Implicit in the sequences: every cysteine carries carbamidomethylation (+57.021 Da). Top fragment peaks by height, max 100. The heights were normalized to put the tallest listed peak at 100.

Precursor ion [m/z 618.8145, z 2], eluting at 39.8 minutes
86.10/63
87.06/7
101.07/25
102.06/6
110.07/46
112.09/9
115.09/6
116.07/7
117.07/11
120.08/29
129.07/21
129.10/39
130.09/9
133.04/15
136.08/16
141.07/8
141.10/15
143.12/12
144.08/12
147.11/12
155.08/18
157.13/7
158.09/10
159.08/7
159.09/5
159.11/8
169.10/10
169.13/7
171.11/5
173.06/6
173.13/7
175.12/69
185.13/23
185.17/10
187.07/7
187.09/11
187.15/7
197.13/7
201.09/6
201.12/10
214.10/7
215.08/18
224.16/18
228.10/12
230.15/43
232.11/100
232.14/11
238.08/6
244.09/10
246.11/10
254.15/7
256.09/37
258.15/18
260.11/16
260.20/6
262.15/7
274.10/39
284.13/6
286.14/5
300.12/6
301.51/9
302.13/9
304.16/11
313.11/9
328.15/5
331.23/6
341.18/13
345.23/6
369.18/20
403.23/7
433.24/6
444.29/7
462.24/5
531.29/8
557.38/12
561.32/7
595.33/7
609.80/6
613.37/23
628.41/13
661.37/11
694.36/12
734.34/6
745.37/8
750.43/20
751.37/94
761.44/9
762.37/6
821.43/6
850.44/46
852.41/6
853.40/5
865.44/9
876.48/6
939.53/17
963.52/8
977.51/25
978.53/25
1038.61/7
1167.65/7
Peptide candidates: {"DGTLVGYQLDR": 0.99}
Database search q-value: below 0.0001
Source protein: TldD/PmbA family protein (OGH68_07895, A0ABY6I3C1)
Position in protein: 341-351
Protein's organism: Streptomyces peucetius
Neutral mass: 1235.614 Da
Stretches of unproven order: D1-G2, L9-D10
Labelled peaks:
ion	m/z
imm(L/I)	86.10
imm(Q)	101.07
imm(R-NH3)	112.09
imm(Y)	136.08
y1-NH3	158.09
b2	173.06
y1	175.12
a3	246.11
b3-H2O	256.09
b3	274.10
b4-H2O	369.18
y3	403.23
internal-GYQL	462.24
y4	531.29
precursor-H2O++	609.80
y5	694.36
y6-NH3	734.34
y6	751.37
y7	850.44
y8	963.52

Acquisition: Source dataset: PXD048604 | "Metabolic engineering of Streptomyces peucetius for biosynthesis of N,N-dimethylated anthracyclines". Derived from Streptomyces peucetius subsp. caesius. Proteins were proteolysed with trypsin. The spectra come from Q Exactive HF, and fragmentation was by HCD.